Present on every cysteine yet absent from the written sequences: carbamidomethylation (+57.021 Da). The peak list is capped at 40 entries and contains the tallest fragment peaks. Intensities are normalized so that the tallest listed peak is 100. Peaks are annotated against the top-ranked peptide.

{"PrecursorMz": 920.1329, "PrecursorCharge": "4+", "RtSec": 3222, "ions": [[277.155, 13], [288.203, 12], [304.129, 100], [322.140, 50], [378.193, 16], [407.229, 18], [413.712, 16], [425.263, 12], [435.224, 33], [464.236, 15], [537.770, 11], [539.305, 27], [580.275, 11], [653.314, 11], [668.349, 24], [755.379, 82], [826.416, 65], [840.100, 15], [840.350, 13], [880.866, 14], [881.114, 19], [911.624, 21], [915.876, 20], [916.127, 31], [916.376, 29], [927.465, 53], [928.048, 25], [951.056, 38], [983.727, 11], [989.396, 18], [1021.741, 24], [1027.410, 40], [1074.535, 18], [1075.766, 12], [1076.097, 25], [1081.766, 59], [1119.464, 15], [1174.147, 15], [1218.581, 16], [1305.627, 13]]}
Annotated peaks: 288.203 y2; 425.263 y3; 539.305 y4; 668.349 y5; 755.379 y6; 378.193 y6 2+; 826.416 y7; 413.712 y7 2+; 927.465 y8; 464.236 y8 2+; 1074.535 y9; 537.770 y9 2+; 1218.581 y11; 1305.627 y12; 653.314 y12 2+; 1119.464 y19-H2O 2+; 915.876 parent-NH3 4+; 277.155 int. LY; 916.127 parent-NH3 4+ 13C; 916.376 parent-NH3 4+ 13C2
Best match: (ac)-YLYNDCPGPGQDTDCRECESGSFTASENHLR (90%)
Modifications: acetylation on the N-terminus | Elemental formula: C150H221N45O58S3 | Monoisotopic mass: 3676.4889 Da | Precursor error: +3.7 ppm | Intensity explained: 47% | Species: Homo sapiens

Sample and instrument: Taxonomy: Homo sapiens. Conditions of this sample: strain: A549; material: cells; treatment: TNF-alpha; extract: FLAG-TNF receptor complex pull-down, in-gel digestion; method: SILAC labelling; fraction: 6. Fragmentation type: HCD.